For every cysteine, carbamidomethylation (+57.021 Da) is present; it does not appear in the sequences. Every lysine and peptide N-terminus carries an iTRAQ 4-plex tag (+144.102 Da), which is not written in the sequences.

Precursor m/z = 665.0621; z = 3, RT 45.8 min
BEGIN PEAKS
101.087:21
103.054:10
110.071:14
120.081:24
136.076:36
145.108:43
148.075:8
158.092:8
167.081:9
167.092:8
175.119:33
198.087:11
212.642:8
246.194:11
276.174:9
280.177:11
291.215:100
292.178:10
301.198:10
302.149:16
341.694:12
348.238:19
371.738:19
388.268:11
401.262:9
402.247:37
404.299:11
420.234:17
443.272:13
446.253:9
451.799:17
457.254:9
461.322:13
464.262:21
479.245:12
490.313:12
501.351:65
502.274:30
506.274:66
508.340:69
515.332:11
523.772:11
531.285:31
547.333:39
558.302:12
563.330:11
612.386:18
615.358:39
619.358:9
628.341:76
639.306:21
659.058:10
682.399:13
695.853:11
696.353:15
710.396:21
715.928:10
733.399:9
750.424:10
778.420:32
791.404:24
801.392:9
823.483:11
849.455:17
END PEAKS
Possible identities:
1. FTAVAQTDLKEPLK [99%]
Mods: only the fixed ones
Matched intensity: 33%
Bond coverage: 9 of 13
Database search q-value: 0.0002
Source protein: Glia-derived nexin (SERPINE2, P07093)
Protein positions: 296-309
Taxon: Homo sapiens
Measured neutral mass: 1992.164 Da
Order not fixed by the main ion series: T2-A3, A5-D8
Labelled peaks:
  291.215 y1
  508.340 y6 2+
  501.351 y3
  145.108 cleaved tag
  120.081 immonium F
  464.262 b3
  612.386 y4-H2O
  451.799 y5 2+
  682.399 b10 2+
  404.299 y2
  563.330 b4
  515.332 internal LKE
  659.058 parent-H2O 3+
  292.178 b1
  715.928 y10 2+
  446.253 b3-H2O

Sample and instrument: Sample species: Homo sapiens. Sample details: material: brain vessel tissue; groups in itraq mix: control and three intracranial aneurysm subgroups (pooled). Proteins were subjected to digestion with trypsin. Spectra from LTQ Orbitrap, fragmentation method HCD.